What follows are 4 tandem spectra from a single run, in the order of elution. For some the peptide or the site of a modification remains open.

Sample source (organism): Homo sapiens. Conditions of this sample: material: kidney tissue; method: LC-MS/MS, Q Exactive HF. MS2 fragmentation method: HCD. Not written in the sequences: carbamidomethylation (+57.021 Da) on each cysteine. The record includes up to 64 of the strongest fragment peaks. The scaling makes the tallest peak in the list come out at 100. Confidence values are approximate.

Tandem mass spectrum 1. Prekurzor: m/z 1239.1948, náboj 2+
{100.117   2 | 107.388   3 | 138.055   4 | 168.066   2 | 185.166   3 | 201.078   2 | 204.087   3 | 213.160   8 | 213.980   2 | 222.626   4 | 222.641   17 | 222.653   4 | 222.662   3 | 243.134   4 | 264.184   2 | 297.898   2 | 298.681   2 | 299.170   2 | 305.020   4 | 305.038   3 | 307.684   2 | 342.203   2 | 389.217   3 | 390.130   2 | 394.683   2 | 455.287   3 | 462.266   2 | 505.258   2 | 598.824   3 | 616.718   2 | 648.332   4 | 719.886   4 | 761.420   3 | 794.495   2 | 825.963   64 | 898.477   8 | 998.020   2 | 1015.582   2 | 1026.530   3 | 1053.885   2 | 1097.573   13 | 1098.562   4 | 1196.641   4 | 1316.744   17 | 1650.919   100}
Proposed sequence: VQGRETRLVLEVAQHLGESTVR
Estimated confidence: high
Runners-up: none
Mods: none; Elemental formula: C105H181N35O34; Monoisotopic mass: 2476.3510 Da; Backbone bonds with an ion: 9 of 21
Interpreted peaks: 462.266 is y(4); 648.332 is y(6); 761.420 is y(7); 898.477 is y(8); 1026.530 is y(9); 1097.573 is y(10); 1196.641 is y(11); 598.824 is y(11)++; 719.886 is y(13)++; 1650.919 is y(15); 825.963 is y(15)++; 185.166 is int(LV-CO); 213.160 is int(LV); 243.134 is int(LE); 299.170 is int(VAQ); 342.203 is int(VLE); 455.287 is int(LVLE)

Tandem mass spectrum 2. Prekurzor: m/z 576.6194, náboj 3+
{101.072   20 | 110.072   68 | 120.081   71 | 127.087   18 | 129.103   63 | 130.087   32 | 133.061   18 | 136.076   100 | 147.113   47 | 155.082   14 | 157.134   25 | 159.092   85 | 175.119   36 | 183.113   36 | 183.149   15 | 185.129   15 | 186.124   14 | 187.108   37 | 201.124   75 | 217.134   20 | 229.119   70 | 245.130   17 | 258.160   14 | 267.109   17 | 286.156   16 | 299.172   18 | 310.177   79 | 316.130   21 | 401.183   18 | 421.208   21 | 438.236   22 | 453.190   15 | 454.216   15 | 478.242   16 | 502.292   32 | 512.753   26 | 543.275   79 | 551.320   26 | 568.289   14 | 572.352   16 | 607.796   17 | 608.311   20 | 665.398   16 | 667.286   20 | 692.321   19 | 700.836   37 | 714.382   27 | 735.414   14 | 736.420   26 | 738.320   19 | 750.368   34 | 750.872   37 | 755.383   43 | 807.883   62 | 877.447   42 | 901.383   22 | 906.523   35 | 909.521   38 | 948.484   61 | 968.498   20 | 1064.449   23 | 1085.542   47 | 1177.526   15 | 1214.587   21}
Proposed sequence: IDVWEHAYYLQYK
Estimated confidence: very high
Runners-up: none
Mods: none; Elemental formula: C84H114N18O22; Monoisotopic mass: 1726.8355 Da; Backbone bonds with an ion: 12 of 12
Interpreted peaks: 147.113 is y(1); 310.177 is y(2); 438.236 is y(3); 551.320 is y(4); 714.382 is y(5); 877.447 is y(6); 948.484 is y(7); 1085.542 is y(8); 543.275 is y(8)++; 1214.587 is y(9); 607.796 is y(9)++; 700.836 is y(10)++; 750.368 is y(11)++; 807.883 is y(12)++; 229.119 is b(2); 1177.526 is b(9); 129.103 is y(1)-H2O; 130.087 is y(1)-NH3; 421.208 is y(3)-NH3; 692.321 is y(10)-NH3++; 201.124 is a(2); 258.160 is int(VW-CO); 267.109 is int(EH); 286.156 is int(VW); 316.130 is int(WE); 401.183 is int(DVW); 453.190 is int(WEH); 101.072 is Imm-Q; 110.072 is Imm-H; 136.076 is Imm-Y; 159.092 is Imm-W; 750.872 is y(11)++ isotope

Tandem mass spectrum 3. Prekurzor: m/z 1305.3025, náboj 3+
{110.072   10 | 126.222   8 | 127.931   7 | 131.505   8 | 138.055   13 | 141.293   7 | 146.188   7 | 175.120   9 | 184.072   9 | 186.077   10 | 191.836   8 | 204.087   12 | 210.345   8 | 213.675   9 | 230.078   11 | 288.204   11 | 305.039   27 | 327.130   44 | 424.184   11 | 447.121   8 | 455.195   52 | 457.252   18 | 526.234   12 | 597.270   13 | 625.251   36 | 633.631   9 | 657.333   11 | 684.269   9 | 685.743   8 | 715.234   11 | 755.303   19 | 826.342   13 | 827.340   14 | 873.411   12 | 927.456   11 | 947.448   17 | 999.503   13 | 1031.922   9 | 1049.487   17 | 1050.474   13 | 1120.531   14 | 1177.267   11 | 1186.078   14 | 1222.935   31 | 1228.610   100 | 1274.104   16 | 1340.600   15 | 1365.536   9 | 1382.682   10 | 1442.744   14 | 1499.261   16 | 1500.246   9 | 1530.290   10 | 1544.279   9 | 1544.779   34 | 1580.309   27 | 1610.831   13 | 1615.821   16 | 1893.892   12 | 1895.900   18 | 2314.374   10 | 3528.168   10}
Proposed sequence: NDPPMEAAGFTAQVIILNHPGQISAGYAPVLDCHTAH as its M+1 isotope
Estimated confidence: low
Runners-up: NDPPMEAAGFTAQ[+0.9840]VIILNHPGQISAGYAPVLDCHTAH - very low; NDPPMEAAGFTAQVIILN[+0.9840]HPGQISAGYAPVLDCHTAH - very low
Interpreted peaks under the best match: 625.251 is y(5); 1049.487 is y(9); 1120.531 is y(10); 1340.600 is y(12); 1893.892 is y(18); 947.448 is y(18)++; 1186.078 is y(22)++; 1544.279 is y(29)++; 1228.610 is y(35)+++; 230.078 is b(2); 327.130 is b(3); 424.184 is b(4); 684.269 is b(6); 755.303 is b(7); 826.342 is b(8); 455.195 is int(PPME); 526.234 is int(PPMEA); 597.270 is int(PPMEAA); 110.072 is Imm-H; 827.340 is b(8) isotope; 1544.779 is y(29)++ isotope

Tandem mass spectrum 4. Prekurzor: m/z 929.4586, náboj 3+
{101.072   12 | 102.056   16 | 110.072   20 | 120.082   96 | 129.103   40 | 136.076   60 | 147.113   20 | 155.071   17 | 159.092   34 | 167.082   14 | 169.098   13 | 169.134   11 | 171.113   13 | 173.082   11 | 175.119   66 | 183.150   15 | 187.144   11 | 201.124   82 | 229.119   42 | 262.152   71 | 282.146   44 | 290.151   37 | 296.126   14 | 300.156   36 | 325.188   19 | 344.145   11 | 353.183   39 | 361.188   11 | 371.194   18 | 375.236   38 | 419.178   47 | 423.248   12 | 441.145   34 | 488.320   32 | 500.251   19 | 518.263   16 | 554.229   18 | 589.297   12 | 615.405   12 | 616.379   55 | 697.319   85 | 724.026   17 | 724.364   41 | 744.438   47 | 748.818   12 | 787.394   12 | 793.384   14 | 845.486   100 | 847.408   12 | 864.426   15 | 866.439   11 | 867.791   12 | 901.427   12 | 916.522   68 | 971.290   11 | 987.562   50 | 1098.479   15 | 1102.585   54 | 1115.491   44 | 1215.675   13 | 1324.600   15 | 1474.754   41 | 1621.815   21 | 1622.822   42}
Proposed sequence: QYREVAAFAQ[+0.9840]FGSDLDAATQQLLSR
Estimated confidence: low
Runners-up: QYREVAAFAQFGSDLDAATQQLLSR as its M+1 isotope - very low
A deamidated peptide is hard to tell from a heavier isotope of the unmodified one.
Interpreted peaks under the best match: 175.119 is y(1); 262.152 is y(2); 375.236 is y(3); 488.320 is y(4); 616.379 is y(5); 744.438 is y(6); 845.486 is y(7); 423.248 is y(7)++; 916.522 is y(8); 987.562 is y(9); 1102.585 is y(10); 1215.675 is y(11); 1474.754 is y(14); 1621.815 is y(15); 101.072 is a(1); 171.113 is int(VA); 201.124 is int(LS); 229.119 is int(EV); 282.146 is int(EVA-H2O); 290.151 is int(AAF); 300.156 is int(EVA); 344.145 is int(DLD); 361.188 is int(AAFA); 371.194 is int(EVAA); 102.056 is Imm-E; 120.082 is Imm-F; 136.076 is Imm-Y